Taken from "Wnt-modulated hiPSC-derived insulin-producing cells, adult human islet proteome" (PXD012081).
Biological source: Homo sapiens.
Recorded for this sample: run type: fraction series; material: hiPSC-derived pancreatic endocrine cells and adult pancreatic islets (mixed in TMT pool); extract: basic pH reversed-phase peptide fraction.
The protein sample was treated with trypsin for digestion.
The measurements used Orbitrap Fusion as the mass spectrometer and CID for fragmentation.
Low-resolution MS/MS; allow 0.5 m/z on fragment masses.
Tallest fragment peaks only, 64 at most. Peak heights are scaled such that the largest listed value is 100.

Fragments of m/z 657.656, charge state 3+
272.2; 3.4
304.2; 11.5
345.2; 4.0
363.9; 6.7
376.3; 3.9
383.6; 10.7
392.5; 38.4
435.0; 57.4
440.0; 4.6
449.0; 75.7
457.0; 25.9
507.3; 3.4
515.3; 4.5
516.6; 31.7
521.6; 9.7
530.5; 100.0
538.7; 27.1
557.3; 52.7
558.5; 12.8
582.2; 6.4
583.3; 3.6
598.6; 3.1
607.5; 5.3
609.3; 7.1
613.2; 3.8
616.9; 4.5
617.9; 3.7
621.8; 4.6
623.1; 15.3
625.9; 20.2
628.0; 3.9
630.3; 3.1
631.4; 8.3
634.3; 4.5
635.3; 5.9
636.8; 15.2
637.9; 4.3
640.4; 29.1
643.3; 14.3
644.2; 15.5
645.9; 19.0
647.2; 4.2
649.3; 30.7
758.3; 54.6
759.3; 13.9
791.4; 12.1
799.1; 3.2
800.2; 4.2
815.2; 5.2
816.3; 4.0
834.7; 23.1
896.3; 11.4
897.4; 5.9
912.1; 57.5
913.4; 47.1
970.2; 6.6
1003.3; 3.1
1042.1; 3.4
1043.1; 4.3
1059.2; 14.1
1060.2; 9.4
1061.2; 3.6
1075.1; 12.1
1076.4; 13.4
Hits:
- [TMT6plex]-NTHGSGIYPGNPQDER (confident)
PTMs: a TMT 6/10/11-plex tag on the N-terminus | Calculated monoisotopic mass: 1969.9445 Da | Bonds covered: 9 of 15 | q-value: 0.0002 | Species: Homo sapiens | Neutral mass: 1969.946 Da | Order not fixed by the main ion series: N1-H3, G4-S5, P12-D14, E15-R16
Matched peaks: 304.2 = y2, 392.5 = b6^2, 449.0 = b7^2, 457.0 = y8^2, 521.6 = b8-NH3^2 or b8-H2O^2, 530.5 = b8^2, 538.7 = y9^2, 582.2 = b3, 623.1 = y11^2, 644.2 = y5, 758.3 = y6, 759.3 = y6 13C, 815.2 = y7, 834.7 = b14^2, 896.3 = b7, 897.4 = b7 13C, 912.1 = y8, 1059.2 = b8, 1060.2 = b8 13C, 1075.1 = y9